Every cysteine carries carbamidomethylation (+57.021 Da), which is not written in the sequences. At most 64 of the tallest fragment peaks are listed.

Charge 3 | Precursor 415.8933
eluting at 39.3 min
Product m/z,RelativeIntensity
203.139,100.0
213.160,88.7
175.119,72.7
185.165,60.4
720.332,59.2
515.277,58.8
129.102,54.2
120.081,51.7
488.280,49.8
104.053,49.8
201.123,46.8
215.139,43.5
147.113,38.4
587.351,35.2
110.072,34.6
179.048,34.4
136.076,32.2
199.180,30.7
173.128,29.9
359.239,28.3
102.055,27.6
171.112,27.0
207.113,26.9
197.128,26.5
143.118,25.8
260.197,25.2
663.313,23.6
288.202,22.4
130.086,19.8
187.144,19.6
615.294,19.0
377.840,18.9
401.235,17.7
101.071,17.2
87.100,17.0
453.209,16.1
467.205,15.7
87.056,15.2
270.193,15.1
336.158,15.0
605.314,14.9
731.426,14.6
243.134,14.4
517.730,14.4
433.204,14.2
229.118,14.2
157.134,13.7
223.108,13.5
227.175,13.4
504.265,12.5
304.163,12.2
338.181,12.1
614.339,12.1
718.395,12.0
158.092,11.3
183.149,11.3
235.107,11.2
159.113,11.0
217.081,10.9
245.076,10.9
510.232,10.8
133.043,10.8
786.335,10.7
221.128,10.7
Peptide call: RLMNVQEDLK (confidence 99%)
Molecular formula: C52H92N16O17S
Calculated monoisotopic mass: 1244.6547 Da
Precursor error: +2.7 ppm
Intensity explained: 25%
Bond coverage: 7 of 9
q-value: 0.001
From protein: Uncharacterized protein (GL50803_0010167, A8B3P4)
Residues: 468-477
Measured neutral mass: 1244.658 Da
Order not fixed by the main ion series: R1-L2, E7-D8
Ions assigned: 87.056 [Imm-N], 101.071 [Imm-Q], 102.055 [Imm-E], 104.053 [Imm-M], 129.102 [y1-18], 130.086 [y1-17], 147.113 [y1], 201.123 [b3^2], 260.197 [y2], 270.193 [b2], 401.235 [b3], 504.265 [y4], 515.277 [b4], 614.339 [b5], 615.294 [y5-17]

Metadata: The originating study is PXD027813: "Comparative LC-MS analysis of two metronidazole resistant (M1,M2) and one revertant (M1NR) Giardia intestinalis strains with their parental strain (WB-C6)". Species: Giardia lamblia ATCC 50803. Recorded for this sample: material: trophozoite cells; medium: TYI-S-33; strain: WB-C6; genotype: parental, metronidazole sensitive. The protease used was trypsin. Instrument: Q Exactive Plus (fragmentation by HCD).